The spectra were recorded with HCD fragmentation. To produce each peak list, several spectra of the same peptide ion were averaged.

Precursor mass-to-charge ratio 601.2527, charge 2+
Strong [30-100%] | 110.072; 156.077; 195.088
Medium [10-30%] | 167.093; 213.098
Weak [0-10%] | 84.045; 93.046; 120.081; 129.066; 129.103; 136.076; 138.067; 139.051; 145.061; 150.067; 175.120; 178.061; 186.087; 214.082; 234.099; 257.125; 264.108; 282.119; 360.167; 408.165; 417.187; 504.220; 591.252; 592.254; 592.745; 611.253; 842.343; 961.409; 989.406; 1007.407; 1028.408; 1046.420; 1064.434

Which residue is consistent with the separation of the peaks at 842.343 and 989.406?
The residue mass of phenylalanine (F) is 147.068, which matches the gap of 147.063.

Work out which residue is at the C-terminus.
H = histidine.

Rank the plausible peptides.
- HGSGSGQSSGFGH | 99%

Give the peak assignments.
110.072 → Imm-H
156.077 → y1
195.088 → b2
213.098 → y2
167.093 → a2
120.081 → Imm-F
84.045 → Imm-Q-NH3
1046.420 → b12
417.187 → y4
1064.434 → y12
145.061 → int GS
360.167 → y3
592.254 → p-H2O(2+)
282.119 → b3
591.252 → y6
138.067 → y1-H2O
504.220 → y5
989.406 → b11
611.253 → b7
186.087 → int GQ
1007.407 → y11
1028.408 → b12-H2O
961.409 → a11
842.343 → b10
408.165 → b5-H2O
592.745 → p-NH3(2+)
264.108 → b3-H2O

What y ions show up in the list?
y1, y2, y3, y4, y5, y6, y11 and y12.

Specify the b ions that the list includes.
b2, b3, b7, b10, b11 and b12.

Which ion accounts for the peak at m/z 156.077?
The peak at m/z 156.077 is y1: the last residue (H), charge 1+.

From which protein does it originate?
Hornerin (HRNR, Q86YZ3), residues 922 to 934.